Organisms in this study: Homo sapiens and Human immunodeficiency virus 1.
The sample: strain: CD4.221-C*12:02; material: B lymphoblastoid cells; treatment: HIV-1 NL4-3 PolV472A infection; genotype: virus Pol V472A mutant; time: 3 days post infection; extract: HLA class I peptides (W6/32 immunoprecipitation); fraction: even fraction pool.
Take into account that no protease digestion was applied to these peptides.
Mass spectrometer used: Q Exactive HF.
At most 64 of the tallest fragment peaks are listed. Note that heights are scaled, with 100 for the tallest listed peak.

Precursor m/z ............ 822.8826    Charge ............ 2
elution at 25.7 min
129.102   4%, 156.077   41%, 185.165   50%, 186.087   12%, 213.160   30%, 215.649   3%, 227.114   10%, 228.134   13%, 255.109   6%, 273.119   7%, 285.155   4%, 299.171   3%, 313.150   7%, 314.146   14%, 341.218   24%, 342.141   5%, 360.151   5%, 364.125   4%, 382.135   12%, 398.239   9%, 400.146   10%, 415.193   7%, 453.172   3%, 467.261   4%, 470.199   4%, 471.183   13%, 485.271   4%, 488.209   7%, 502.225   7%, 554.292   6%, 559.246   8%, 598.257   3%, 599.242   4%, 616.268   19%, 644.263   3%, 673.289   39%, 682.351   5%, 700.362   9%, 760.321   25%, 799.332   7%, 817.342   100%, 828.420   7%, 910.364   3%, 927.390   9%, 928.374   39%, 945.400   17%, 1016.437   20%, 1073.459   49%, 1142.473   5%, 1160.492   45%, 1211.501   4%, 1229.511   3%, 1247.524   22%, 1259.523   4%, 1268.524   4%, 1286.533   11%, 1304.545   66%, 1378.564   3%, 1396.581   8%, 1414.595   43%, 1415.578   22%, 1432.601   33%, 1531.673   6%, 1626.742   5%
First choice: IVQGSSGAQGSGGGSTSAH
Confidence: 0.99
Monoisotopic mass: 1643.7499 Da; Precursor error: +0.4 ppm; Protein match: Histone-arginine methyltransferase CARM1 (CARM1, Q86X55); Position in protein: 559-577; Protein's organism: Homo sapiens; Measured neutral mass: 1643.751 Da
Annotated peaks:
| m/z | ion |
|---|---|
| 156.077 | y1 |
| 185.165 | a2 |
| 186.087 | int QG |
| 213.160 | b2 |
| 227.114 | y2 |
| 228.134 | int VQ |
| 255.109 | int QGS-H2O |
| 273.119 | int QGS |
| 285.155 | int VQG |
| 314.146 | y3 |
| 341.218 | b3 |
| 360.151 | int QGSS |
| 398.239 | b4 |
| 415.193 | y4 |
| 467.261 | b5-H2O |
| 485.271 | b5 |
| 502.225 | y5 |
| 554.292 | b6-H2O |
| 559.246 | y6 |
| 598.257 | y7-H2O |
| 616.268 | y7 |
| 644.263 | y16-NH3++ |
| 673.289 | y8 |
| 682.351 | b8-H2O |
| 700.362 | b8 |
| 760.321 | y9 |
| 799.332 | y10-H2O |
| 817.342 | y10 |
| 828.420 | b9 |
| 927.390 | y11-H2O |
| 928.374 | y11-NH3 |
| 945.400 | y11 |
| 1016.437 | y12 |
| 1073.459 | y13 |
| 1142.473 | y14-H2O |
| 1160.492 | y14 |
| 1229.511 | y15-H2O |
| 1247.524 | y15 |
| 1286.533 | y16-H2O |
| 1304.545 | y16 |
| 1414.595 | y17-H2O |
| 1415.578 | y17-NH3 |
| 1432.601 | y17 |
| 1531.673 | y18 |